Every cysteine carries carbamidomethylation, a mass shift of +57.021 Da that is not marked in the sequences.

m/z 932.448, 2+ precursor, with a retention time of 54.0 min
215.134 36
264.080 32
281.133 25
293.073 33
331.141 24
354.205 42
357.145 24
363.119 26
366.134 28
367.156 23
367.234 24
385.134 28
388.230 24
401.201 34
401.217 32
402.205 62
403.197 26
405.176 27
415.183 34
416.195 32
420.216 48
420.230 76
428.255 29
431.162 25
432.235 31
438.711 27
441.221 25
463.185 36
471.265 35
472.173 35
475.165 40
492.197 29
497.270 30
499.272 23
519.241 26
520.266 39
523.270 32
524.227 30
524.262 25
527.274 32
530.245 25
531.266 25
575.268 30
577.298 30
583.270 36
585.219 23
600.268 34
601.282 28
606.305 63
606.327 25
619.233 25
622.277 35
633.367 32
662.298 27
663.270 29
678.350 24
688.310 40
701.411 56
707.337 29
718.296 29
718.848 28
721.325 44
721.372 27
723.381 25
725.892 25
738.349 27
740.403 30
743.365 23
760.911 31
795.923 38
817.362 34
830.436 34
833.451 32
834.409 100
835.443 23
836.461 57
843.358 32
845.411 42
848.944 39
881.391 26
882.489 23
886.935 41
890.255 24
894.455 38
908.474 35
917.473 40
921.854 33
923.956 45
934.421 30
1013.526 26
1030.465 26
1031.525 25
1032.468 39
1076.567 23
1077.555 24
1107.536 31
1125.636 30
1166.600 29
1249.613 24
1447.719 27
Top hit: TIADESAENVIDWWSK, almost certain, 99%
Intensity explained: 15%; Bond coverage: 8 of 15; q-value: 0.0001; Order taken from the database: T1-D4, S6-A7, N9-V10, W14-K16
Ion assignments: 420.230 y3 | 606.305 y4 | 721.325 y5 | 834.409 y6 | 524.262 y8++ | 401.201 b4 | 530.245 b5 | 688.310 b7 | 817.362 b8 | 1030.465 b10 | 403.197 y3-NH3

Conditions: Species listed for the study: Homo sapiens and Sus scrofa domesticus. Peptides were produced with trypsin as the protease. For these measurements the instrument was Bruker Daltonics timsTOF series.